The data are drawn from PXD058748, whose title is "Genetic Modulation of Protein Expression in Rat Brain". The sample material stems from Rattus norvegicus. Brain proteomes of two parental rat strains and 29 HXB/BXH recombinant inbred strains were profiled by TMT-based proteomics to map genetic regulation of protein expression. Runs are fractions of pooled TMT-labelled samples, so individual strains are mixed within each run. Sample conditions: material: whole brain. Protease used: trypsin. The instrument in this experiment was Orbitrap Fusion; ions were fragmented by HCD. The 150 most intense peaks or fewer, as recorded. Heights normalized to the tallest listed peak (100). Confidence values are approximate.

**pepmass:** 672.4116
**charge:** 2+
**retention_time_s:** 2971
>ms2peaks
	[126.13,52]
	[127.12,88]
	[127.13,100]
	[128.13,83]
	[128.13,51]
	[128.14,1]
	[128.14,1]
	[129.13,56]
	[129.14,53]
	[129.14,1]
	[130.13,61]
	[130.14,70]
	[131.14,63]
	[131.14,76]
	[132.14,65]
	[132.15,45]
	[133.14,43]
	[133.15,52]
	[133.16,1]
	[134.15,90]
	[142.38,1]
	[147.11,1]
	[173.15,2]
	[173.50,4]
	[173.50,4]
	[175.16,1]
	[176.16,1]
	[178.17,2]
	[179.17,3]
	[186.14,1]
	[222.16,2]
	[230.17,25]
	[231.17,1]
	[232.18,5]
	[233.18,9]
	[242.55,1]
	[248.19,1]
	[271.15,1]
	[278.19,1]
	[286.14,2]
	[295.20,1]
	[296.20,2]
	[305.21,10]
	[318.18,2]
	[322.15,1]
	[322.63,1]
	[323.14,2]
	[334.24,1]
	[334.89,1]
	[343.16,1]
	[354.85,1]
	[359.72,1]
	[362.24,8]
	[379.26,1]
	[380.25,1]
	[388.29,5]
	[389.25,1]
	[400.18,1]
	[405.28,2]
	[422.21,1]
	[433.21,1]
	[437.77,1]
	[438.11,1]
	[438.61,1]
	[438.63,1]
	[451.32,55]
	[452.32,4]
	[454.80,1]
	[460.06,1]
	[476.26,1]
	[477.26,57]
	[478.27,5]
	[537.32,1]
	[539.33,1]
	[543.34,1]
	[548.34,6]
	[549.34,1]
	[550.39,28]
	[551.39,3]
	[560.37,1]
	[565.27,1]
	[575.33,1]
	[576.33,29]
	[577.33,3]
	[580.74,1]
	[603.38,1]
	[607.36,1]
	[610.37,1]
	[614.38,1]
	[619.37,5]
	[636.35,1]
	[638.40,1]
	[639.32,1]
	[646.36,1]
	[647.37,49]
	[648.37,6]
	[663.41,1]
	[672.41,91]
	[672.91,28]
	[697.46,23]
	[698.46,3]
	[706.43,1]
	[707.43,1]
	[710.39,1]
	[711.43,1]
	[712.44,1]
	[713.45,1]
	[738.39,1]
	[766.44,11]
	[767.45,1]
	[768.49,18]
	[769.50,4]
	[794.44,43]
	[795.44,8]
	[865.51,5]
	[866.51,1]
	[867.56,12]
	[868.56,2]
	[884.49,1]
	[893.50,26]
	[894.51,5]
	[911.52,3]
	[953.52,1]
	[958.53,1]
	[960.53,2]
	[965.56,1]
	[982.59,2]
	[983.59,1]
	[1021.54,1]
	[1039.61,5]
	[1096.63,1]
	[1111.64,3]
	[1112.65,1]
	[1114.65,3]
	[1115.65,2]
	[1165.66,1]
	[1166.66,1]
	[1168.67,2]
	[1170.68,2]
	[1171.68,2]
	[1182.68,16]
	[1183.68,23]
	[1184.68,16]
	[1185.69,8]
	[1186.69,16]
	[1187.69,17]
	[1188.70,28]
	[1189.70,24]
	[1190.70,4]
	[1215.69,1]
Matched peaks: 126.13 -> reporter, 127.12 -> reporter, 127.13 -> reporter, 128.13 -> reporter, 128.13 -> reporter, 128.14 -> reporter, 128.14 -> reporter, 129.13 -> reporter, 129.14 -> reporter, 129.14 -> reporter, 130.13 -> reporter, 130.14 -> reporter, 131.14 -> reporter, 131.14 -> reporter, 132.14 -> reporter, 132.15 -> reporter, 133.14 -> reporter, 133.15 -> reporter, 133.16 -> reporter, 134.15 -> reporter, 286.14 -> DVA internal, 305.21 -> tag ion, 318.18 -> VAF internal, 334.24 -> a1, 362.24 -> b1, 433.21 -> DVAF internal, 451.32 -> y1, 452.32 -> y1 M+1, 477.26 -> b2, 478.27 -> b2 M+1, 548.34 -> a3, 549.34 -> a3 M+1, 550.39 -> y2, 551.39 -> y2 M+1, 576.33 -> b3, 577.33 -> b3 M+1, 619.37 -> a4, 647.37 -> b4, 648.37 -> b4 M+1, 663.41 -> precursor-H2O^2, 672.41 -> precursor^2, 672.91 -> precursor^2 M+1, 697.46 -> y3, 698.46 -> y3 M+1, 766.44 -> a5, 767.45 -> a5 M+1, 768.49 -> y4, 769.50 -> y4 M+1, 794.44 -> b5, 795.44 -> b5 M+1, 865.51 -> a6, 866.51 -> a6 M+1, 867.56 -> y5, 868.56 -> y5 M+1, 893.50 -> b6, 894.51 -> b6 M+1, 965.56 -> y6-NH3, 982.59 -> y6, 983.59 -> y6 M+1
Matches:
- (tmtpro)-GDVAFVK(tmtpro) (0.99)
Modified residues: a TMTpro tag on the N-terminus and a TMTpro tag on K7
Calculated mass: 1342.8106 Da
Mass error: -1.4 ppm
Bond coverage: 6 of 6
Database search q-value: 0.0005
Measured neutral mass: 1342.809 Da
Order not fixed by the main ion series: none